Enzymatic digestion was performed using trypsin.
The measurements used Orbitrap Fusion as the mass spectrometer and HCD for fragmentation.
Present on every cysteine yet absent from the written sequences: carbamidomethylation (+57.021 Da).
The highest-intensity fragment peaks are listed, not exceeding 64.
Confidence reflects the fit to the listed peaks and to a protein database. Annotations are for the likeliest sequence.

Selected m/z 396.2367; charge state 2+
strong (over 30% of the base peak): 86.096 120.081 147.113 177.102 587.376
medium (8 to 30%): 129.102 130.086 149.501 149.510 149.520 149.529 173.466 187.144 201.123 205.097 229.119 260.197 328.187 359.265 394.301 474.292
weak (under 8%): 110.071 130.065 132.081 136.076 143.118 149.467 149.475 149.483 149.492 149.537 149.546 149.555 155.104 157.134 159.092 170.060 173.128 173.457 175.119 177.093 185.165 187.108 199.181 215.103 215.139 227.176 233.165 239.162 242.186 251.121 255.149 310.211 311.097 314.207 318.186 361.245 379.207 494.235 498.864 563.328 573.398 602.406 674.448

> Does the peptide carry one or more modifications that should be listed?
No modifications to list.

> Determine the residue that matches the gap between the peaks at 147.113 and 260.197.
Difference 113.084, in line with leucine or isoleucine (L/I) (residue mass 113.084).

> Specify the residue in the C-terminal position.
K = lysine.

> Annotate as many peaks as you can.
y1 (147.113), y2 (260.197), y3 (359.265), y4 (474.292), y5 (587.376), b2 (205.097), y1-H2O (129.102), y1-NH3 (130.086), y2-H2O (242.186), a2 (177.102), int. DV-CO (187.108), int. ID-CO (201.123), int. DV (215.103), int. ID (229.119), int. IDV (328.187), immonium L/I (86.096), immonium F (120.081)

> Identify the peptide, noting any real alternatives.
1. GFIDVIK 95%

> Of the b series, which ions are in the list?
b2.

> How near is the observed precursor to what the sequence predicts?
That is an error of -0.1 ppm, since the calculated m/z is 396.2367.

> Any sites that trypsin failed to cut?
No missed cleavages.